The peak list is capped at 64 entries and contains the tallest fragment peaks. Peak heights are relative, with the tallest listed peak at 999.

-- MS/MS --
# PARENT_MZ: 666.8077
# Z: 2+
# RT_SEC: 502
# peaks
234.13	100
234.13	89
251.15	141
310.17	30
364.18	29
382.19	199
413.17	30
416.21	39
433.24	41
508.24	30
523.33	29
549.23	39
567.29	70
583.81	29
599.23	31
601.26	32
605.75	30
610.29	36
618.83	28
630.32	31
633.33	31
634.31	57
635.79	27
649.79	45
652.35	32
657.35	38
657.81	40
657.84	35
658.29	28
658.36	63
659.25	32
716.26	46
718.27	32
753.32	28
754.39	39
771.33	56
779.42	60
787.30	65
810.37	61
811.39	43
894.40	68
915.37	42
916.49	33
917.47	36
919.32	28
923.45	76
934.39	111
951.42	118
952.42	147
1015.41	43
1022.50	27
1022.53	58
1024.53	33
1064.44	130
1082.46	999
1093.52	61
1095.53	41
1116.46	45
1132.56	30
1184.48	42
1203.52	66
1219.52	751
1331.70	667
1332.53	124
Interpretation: IHMGSC[+71.0371]AENTAK
Probability correct: 99%
Modified residues: propionamide on C6
Elemental formula: C53H89N17O19S2
Bond coverage: 7 of 11
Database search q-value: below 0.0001
Taxon: Homo sapiens
Neutral mass: 1331.601 Da
Peak assignments:
251.15: b2
364.18: b3-H2O
382.19: b3
416.21: y4-NH3
433.24: y4
508.24: b5-H2O
549.23: b10-H2O 2+
601.26: y11-H2O 2+
633.33: y6
658.29: precursor-NH3 2+
753.32: b7-H2O
771.33: b7
894.40: y8
934.39: y9-NH3
951.42: y9
1064.44: y10-H2O
1082.46: y10
1219.52: y11

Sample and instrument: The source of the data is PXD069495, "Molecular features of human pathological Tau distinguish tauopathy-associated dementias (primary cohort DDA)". The sample was obtained from Homo sapiens. The sample: material: cerebral cortex; clinical group: chronic traumatic encephalopathy; extract: sarkosyl-insoluble fraction. The protein sample was treated with trypsin for digestion. What were the spectra measured on? timsTOF Pro.